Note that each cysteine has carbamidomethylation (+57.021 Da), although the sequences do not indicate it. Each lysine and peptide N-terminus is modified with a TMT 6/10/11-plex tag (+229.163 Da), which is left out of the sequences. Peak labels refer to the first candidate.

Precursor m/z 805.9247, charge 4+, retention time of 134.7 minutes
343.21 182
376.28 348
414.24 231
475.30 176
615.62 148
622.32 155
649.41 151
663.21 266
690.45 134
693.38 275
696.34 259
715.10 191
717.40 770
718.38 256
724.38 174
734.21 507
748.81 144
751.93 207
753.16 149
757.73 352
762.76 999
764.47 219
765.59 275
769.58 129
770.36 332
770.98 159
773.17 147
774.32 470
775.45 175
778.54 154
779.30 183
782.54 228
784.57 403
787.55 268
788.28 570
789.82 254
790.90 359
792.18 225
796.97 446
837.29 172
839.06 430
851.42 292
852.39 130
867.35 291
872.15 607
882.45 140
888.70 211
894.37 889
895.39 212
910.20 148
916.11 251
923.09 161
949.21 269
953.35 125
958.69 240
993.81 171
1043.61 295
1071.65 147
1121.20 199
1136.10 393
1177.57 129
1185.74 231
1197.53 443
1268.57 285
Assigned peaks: 376.28 is y1 +K, 475.30 is y2 +V, 622.32 is y3 +M(+15.99), 693.38 is y4 +A, 764.47 is y5 +A, 851.42 is y6 +S, 724.38 is y14 2+, 773.17 is y15 2+ +P, 774.32 is b11 2+, 839.06 is b12 2+ +E, 923.09 is b14 2+ +PA, 958.69 is b15 2+ +A, 1043.61 is b17 2+ +AV, 1136.10 is b20 2+ +GGA, 1185.74 is b21 2+ or b8-H2O, 852.39 is y6 isotope
Peptide candidates: {"FRPENQTTESQEPAAAVGGAVSAAM(+15.99)VK": "confident"}
Formula: C132[13C]8H228N36[15N]2O46S
Matched intensity: 23%
From protein: RalBP1-associated Eps domain-containing protein 2 (Reps2, Q80XA6)
Position in protein: 557-583
Neutral mass: 3219.670 Da

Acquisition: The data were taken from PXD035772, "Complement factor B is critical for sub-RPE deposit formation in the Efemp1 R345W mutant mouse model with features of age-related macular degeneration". Species sampled: Mus musculus. The study tests whether alternative complement pathway factor B (Cfb) is needed for sub-RPE deposit formation in Efemp1 R345W knock-in mice, a model with features of age-related macular degeneration. Eye proteomes from aged mice of different genotypes were compared by TMT11 multiplexed quantitative proteomics. All runs are fractions of one pooled labelled sample. Digested with trypsin. The instrument in this experiment was Orbitrap Fusion Lumos; ions were fragmented by CID. MS2 resolution: low (0.5 m/z tolerance).